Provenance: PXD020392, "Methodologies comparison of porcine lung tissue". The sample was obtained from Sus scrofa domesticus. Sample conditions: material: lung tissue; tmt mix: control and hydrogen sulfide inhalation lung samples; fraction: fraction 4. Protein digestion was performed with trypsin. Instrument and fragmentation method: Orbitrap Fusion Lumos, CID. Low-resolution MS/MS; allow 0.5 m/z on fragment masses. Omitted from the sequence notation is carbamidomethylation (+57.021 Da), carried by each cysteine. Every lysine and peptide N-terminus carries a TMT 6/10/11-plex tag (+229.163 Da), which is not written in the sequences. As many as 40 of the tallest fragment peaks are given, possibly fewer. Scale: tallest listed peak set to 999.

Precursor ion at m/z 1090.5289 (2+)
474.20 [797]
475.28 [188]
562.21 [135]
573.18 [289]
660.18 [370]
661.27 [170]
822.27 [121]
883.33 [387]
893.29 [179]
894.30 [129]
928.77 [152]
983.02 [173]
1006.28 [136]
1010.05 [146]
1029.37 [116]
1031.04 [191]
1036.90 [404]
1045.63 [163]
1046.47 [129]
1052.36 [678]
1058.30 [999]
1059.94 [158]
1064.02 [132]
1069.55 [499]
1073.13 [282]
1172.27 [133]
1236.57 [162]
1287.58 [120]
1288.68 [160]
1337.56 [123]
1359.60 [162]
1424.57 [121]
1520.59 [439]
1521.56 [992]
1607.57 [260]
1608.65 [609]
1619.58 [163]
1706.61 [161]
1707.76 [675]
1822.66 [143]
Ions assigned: 474.20 is b2+; 475.28 is b2+ isotope; 562.21 is y4+; 573.18 is b3+; 660.18 is b4+; 661.27 is b4+ isotope; 822.27 is y6+; 893.29 is y7+; 894.30 is y7+ isotope; 1006.28 is y8+; 1287.58 is b10+; 1520.59 is y13+; 1607.57 is y14+; 1706.61 is y15+
Proposed peptide: EDVSPSTTQLAMECVQR (0.99)
Molecular formula: C86[13C]4H151N24[15N]O33S2
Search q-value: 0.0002
Neutral mass: 2179.043 Da
Order taken from the database: E1-D2, P5-Q9, M12-E13, C14-R17